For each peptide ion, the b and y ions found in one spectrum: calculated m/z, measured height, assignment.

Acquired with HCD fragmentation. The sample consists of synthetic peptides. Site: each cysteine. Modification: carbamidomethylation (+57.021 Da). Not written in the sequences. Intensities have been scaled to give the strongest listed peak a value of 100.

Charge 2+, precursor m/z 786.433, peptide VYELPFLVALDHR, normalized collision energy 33
175.119: 9 y1; 263.139: 56 b2; 312.178: 46 y2
392.182: 54 b3; 427.205: 2 y3; 505.266: 4 b4
534.303: 19 y9^2+; 540.289: 4 y4; 590.846: 4 y10^2+
611.326: 16 y5; 655.367: 2 y11^2+; 710.394: 16 y6
736.898: 2 y12^2+; 749.387: 1 b6; 823.478: 11 y7
970.547: 9 y8; 1067.600: 100 y9; 1180.684: 8 y10
1309.726: 8 y11

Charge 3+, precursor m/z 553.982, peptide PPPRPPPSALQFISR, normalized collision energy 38
175.119: 14 y1; 195.113: 8 b2; 224.637: 4 b4^2+
262.151: 7 y2; 273.163: 7 b5^2+; 321.690: 3 b6^2+
375.235: 10 y3; 413.732: 2 b8^2+; 448.267: 4 b4
449.251: 4 b9^2+; 505.793: 1 b10^2+; 509.788: 2 y9^2+
522.303: 26 y4; 545.319: 3 b5; 558.314: 8 y10^2+
569.822: 2 b11^2+; 606.840: 8 y11^2+; 650.362: 26 y5
684.891: 9 y12^2+; 733.417: 62 y13^2+; 763.446: 10 y6
781.944: 100 y14^2+; 826.457: 2 b8; 834.483: 5 y7
897.494: 5 b9; 921.515: 6 y8; 1010.578: 2 b10
1018.568: 6 y9; 1115.621: 3 y10; 1212.674: 32 y11

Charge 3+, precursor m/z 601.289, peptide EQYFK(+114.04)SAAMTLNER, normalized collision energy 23
175.119: 4 y1; 258.108: 17 b2; 304.162: 4 y2
316.672: 9 y5^2+; 382.192: 18 y6^2+; 405.693: 1 b5^2+
417.711: 6 y7^2+; 418.204: 29 y3; 421.172: 4 b3
449.209: 1 b6^2+; 484.727: 3 b7^2+; 496.745: 3 y9^2+
520.246: 7 b8^2+; 531.289: 47 y4; 568.240: 5 b4
585.766: 2 b9^2+; 617.814: 28 y10^2+; 632.336: 100 y5
636.290: 3 b10^2+; 691.348: 27 y11^2+; 763.377: 64 y6
772.880: 58 y12^2+; 810.378: 3 b5; 834.414: 51 y7
897.410: 2 b6; 905.451: 11 y8; 968.447: 3 b7
992.483: 12 y9; 1039.484: 8 b8; 1170.525: 1 b9

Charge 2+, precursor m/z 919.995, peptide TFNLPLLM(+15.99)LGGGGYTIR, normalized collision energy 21
175.119: 10 y1; 249.123: 9 b2; 288.203: 4 y2
363.166: 65 b3; 389.251: 9 y3; 476.250: 62 b4
552.314: 4 y4; 573.303: 4 b5; 609.336: 4 y5
666.357: 7 y6; 682.374: 73 y13^2+; 686.387: 8 b6
723.378: 12 y7; 738.916: 17 y14^2+; 780.400: 31 y8
795.937: 20 y15^2+; 799.471: 13 b7; 869.471: 1 y16^2+
893.484: 22 y9; 946.507: 9 b8; 1040.519: 27 y10
1059.591: 10 b9; 1116.612: 4 b10; 1153.603: 14 y11
1173.634: 2 b11; 1230.655: 2 b12; 1266.688: 5 y12
1287.677: 1 b13; 1363.740: 100 y13; 1450.740: 3 b14
1476.824: 5 y14; 1590.867: 3 y15; 1664.872: 2 b16

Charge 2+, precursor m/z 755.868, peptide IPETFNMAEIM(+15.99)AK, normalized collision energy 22
678.349: 8 y6; 699.326: 100 y12^2+; 923.432: 8 y8
1171.549: 8 y10; 1300.591: 8 y11

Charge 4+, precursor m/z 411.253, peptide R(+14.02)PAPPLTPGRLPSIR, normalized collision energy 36
175.119: 25 y1; 218.637: 18 b4^2+; 267.163: 2 b5^2+
268.177: 11 b2; 288.203: 2 y2; 299.187: 4 y8^3+
339.214: 100 b3; 375.235: 2 y3; 399.751: 10 y7^2+
436.267: 11 b4; 448.277: 56 y8^2+; 472.288: 16 y4
498.801: 16 y9^2+; 555.343: 6 y10^2+; 585.372: 10 y5
603.870: 15 y11^2+; 646.404: 12 b6

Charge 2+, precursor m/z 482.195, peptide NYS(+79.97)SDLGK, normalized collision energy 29
147.113: 54 y1; 204.134: 92 y2; 278.114: 34 b2
317.218: 97 y3; 425.173: 49 y7^2+; 432.245: 22 y4
519.277: 79 y5; 686.276: 100 y6

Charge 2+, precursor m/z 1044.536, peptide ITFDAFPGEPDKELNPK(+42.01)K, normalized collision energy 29
147.113: 2 y1; 215.139: 10 b2; 317.218: 5 y2
362.207: 1 b3; 414.271: 56 y3; 477.234: 9 b4
528.314: 14 y4; 548.271: 21 b5; 555.811: 2 y9^2+
641.398: 8 y5; 695.340: 12 b6; 697.370: 59 y12^2+
770.441: 6 y6; 770.904: 20 y13^2+; 806.422: 11 y14^2+
863.936: 2 y15^2+; 898.536: 10 y7; 937.470: 5 y16^2+
978.457: 4 b9; 987.994: 2 y17^2+; 1110.615: 35 y9
1296.679: 9 y11; 1393.732: 100 y12; 1540.801: 9 y13
1674.801: 8 b15

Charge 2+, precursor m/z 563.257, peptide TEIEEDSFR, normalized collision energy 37
175.119: 20 y1; 231.098: 100 b2; 322.187: 6 y2
344.182: 4 b3; 409.219: 56 y3; 524.246: 27 y4
653.289: 50 y5; 782.332: 88 y6; 895.416: 86 y7
1024.458: 5 y8

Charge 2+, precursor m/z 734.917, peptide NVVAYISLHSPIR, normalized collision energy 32
175.119: 11 y1; 214.119: 84 b2; 288.203: 2 y2
313.187: 53 b3; 384.224: 34 b4; 385.256: 14 y3
405.235: 2 y7^2+; 461.777: 2 y8^2+; 472.288: 26 y4
543.309: 14 y9^2+; 547.287: 12 b5; 578.827: 14 y10^2+
609.347: 33 y5; 628.362: 34 y11^2+; 660.372: 2 b6
722.431: 15 y6; 809.463: 83 y7; 922.547: 60 y8
1085.610: 76 y9; 1156.647: 100 y10; 1255.716: 58 y11